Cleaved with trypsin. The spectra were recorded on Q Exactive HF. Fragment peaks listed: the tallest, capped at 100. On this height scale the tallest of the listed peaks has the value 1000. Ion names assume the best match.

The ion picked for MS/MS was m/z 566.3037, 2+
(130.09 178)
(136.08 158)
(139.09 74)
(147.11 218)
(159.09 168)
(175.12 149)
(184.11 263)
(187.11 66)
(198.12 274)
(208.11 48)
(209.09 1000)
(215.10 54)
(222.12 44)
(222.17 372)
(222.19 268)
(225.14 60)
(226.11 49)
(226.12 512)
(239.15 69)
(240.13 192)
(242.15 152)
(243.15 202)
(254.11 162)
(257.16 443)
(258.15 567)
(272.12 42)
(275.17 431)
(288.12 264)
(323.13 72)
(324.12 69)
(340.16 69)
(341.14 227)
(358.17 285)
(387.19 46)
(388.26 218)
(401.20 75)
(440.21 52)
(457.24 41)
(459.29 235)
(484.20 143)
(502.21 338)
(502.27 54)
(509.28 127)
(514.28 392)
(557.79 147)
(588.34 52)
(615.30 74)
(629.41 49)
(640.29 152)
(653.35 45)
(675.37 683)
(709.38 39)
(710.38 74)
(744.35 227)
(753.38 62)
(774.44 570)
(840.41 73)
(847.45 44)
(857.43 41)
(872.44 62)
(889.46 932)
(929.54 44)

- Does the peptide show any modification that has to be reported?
  Modifications to report: none.

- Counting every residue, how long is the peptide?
  Its length is 10 residues.

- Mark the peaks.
  - 147.11: y1 +K
- 275.17: y2 +Q
- 388.26: y3 +I
- 459.29: y4 +A
- 588.34: y5 +E
- 675.37: y6 +S
- 774.44: y7 +V
- 889.46: y8 +D
- 509.28: y9(2+) +K
- 243.15: b2 +NK
- 358.17: b3 +D
- 457.24: b4 +V
- 744.35: b7 +SEA
- 857.43: b8 +I
- 130.09: y1-NH3
- 257.16: y2-H2O
- 258.15: y2-NH3
- 872.44: y8-NH3
- 225.14: b2-H2O
- 226.12: b2-NH3
- 340.16: b3-H2O
- 341.14: b3-NH3
- 440.21: b4-NH3
- 840.41: b8-NH3
- 557.79: p-NH3(2+)
- 187.11: internal-VS
- 215.10: internal-DV
- 242.15: internal-IQ
- 288.12: internal-SEA
- 387.19: internal-VSEA
- 401.20: internal-SEAI

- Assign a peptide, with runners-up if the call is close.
  NKDVSEAIQK
Confidence: confident

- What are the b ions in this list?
  b2, b3, b4, b7 and b8.

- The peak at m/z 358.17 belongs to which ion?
  The ion b3 gives the peak at m/z 358.17; it corresponds to the first 3 residues (NKD), charge 1+.